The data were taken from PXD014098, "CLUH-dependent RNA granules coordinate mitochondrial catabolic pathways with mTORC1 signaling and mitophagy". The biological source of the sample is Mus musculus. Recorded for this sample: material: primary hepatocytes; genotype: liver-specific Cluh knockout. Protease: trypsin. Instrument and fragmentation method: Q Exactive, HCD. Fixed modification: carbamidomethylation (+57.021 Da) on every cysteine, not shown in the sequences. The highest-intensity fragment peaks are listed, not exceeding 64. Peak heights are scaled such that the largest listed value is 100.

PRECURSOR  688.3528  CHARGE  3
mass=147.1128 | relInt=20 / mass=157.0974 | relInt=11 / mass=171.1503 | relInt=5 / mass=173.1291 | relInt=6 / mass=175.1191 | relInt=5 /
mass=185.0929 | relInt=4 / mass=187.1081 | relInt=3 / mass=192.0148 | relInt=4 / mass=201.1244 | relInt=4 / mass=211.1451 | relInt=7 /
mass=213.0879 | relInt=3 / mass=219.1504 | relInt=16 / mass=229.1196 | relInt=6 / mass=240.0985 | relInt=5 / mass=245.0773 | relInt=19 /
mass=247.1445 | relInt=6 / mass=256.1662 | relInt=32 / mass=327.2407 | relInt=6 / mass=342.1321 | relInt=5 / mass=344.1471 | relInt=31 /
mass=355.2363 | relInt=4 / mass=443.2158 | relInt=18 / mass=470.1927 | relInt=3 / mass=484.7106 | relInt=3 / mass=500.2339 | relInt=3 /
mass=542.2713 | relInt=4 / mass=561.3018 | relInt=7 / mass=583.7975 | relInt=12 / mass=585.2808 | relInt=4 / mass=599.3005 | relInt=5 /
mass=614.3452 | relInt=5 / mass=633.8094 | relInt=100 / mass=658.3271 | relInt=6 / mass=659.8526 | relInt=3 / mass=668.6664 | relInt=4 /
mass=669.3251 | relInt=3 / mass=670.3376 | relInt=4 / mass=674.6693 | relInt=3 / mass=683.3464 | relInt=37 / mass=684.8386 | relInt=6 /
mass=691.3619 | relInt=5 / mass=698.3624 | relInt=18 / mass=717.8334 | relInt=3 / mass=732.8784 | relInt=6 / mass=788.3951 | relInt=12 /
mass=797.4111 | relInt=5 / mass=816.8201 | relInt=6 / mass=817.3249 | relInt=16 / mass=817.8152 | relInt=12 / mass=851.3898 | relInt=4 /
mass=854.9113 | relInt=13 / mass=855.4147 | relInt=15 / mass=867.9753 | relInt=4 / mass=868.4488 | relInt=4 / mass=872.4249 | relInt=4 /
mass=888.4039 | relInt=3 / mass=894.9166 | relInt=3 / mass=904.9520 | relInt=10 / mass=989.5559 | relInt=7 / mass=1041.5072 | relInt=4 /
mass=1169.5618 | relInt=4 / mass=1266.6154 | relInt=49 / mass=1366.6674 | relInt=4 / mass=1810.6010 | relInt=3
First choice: VGVVDEVVPEDQVHSK(+100.02)AR (80%)
Observed mass: 2062.037 Da
Assigned peaks:
mass=147.1128 | relInt=20 | annotation=unknown / mass=157.0974 | relInt=11 | annotation=b2 / mass=171.1503 | relInt=5 | annotation=unknown / mass=173.1291 | relInt=6 | annotation=unknown / mass=175.1191 | relInt=5 | annotation=y1 /
mass=185.0929 | relInt=4 | annotation=unknown / mass=187.1081 | relInt=3 | annotation=unknown / mass=192.0148 | relInt=4 | annotation=unknown / mass=201.1244 | relInt=4 | annotation=unknown / mass=211.1451 | relInt=7 | annotation=unknown /
mass=213.0879 | relInt=3 | annotation=unknown / mass=219.1504 | relInt=16 | annotation=unknown / mass=229.1196 | relInt=6 | annotation=y3-NH3 2+ / mass=240.0985 | relInt=5 | annotation=unknown / mass=245.0773 | relInt=19 | annotation=internal DE /
mass=247.1445 | relInt=6 | annotation=unknown / mass=256.1662 | relInt=32 | annotation=b3 / mass=327.2407 | relInt=6 | annotation=a4 / mass=342.1321 | relInt=5 | annotation=internal PED / mass=344.1471 | relInt=31 | annotation=internal VDE /
mass=355.2363 | relInt=4 | annotation=b4 / mass=443.2158 | relInt=18 | annotation=internal VVDE / mass=470.1927 | relInt=3 | annotation=internal PEDQ / mass=484.7106 | relInt=3 | annotation=unknown / mass=500.2339 | relInt=3 | annotation=unknown /
mass=542.2713 | relInt=4 | annotation=unknown / mass=561.3018 | relInt=7 | annotation=y4 / mass=583.7975 | relInt=12 | annotation=unknown / mass=585.2808 | relInt=4 | annotation=y9 2+ / mass=599.3005 | relInt=5 | annotation=b6 /
mass=614.3452 | relInt=5 | annotation=unknown / mass=633.8094 | relInt=100 | annotation=y10 2+ / mass=658.3271 | relInt=6 | annotation=unknown / mass=659.8526 | relInt=3 | annotation=unknown / mass=668.6664 | relInt=4 | annotation=unknown /
mass=669.3251 | relInt=3 | annotation=unknown / mass=670.3376 | relInt=4 | annotation=unknown / mass=674.6693 | relInt=3 | annotation=unknown / mass=683.3464 | relInt=37 | annotation=y11 2+ / mass=684.8386 | relInt=6 | annotation=unknown /
mass=691.3619 | relInt=5 | annotation=unknown / mass=698.3624 | relInt=18 | annotation=b7 / mass=717.8334 | relInt=3 | annotation=unknown / mass=732.8784 | relInt=6 | annotation=y12 2+ / mass=788.3951 | relInt=12 | annotation=y13-H2O 2+ /
mass=797.4111 | relInt=5 | annotation=y6 / mass=816.8201 | relInt=6 | annotation=unknown / mass=817.3249 | relInt=16 | annotation=unknown / mass=817.8152 | relInt=12 | annotation=unknown / mass=851.3898 | relInt=4 | annotation=unknown /
mass=854.9113 | relInt=13 | annotation=y14 2+ / mass=855.4147 | relInt=15 | annotation=y14 2+ 13C / mass=867.9753 | relInt=4 | annotation=unknown / mass=868.4488 | relInt=4 | annotation=unknown / mass=872.4249 | relInt=4 | annotation=unknown /
mass=888.4039 | relInt=3 | annotation=unknown / mass=894.9166 | relInt=3 | annotation=unknown / mass=904.9520 | relInt=10 | annotation=unknown / mass=989.5559 | relInt=7 | annotation=unknown / mass=1041.5072 | relInt=4 | annotation=unknown /
mass=1169.5618 | relInt=4 | annotation=y9 / mass=1266.6154 | relInt=49 | annotation=b12 / mass=1366.6674 | relInt=4 | annotation=unknown / mass=1810.6010 | relInt=3 | annotation=unknown